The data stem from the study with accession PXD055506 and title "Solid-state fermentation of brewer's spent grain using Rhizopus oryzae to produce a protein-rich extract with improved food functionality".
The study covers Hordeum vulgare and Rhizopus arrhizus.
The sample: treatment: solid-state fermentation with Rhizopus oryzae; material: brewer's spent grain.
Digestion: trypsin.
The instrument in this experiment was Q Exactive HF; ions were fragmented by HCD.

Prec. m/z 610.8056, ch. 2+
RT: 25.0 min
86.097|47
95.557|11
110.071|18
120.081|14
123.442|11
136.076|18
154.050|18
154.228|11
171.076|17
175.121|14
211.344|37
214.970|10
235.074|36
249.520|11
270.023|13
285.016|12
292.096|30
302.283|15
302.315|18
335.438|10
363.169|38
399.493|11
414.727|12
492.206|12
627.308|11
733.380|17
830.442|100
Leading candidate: SM[Oxidation]GVPPVGFEGK, strong
Mods: oxidation on M2
Neutral mass: 1219.597 Da
Order not fixed by the main ion series: S1-M2, P6-K12
Annotated peaks:
86.097|47 [none]
95.557|11 [none]
110.071|18 [none]
120.081|14 [immonium F]
123.442|11 [none]
136.076|18 [none]
154.050|18 [none]
154.228|11 [none]
171.076|17 [b2-CH4SO]
175.121|14 [none]
211.344|37 [none]
214.970|10 [none]
235.074|36 [b2]
249.520|11 [none]
270.023|13 [none]
285.016|12 [none]
292.096|30 [b3]
302.283|15 [none]
302.315|18 [none]
335.438|10 [none]
363.169|38 [none]
399.493|11 [none]
414.727|12 [none]
492.206|12 [none]
627.308|11 [none]
733.380|17 [y7]
830.442|100 [y8]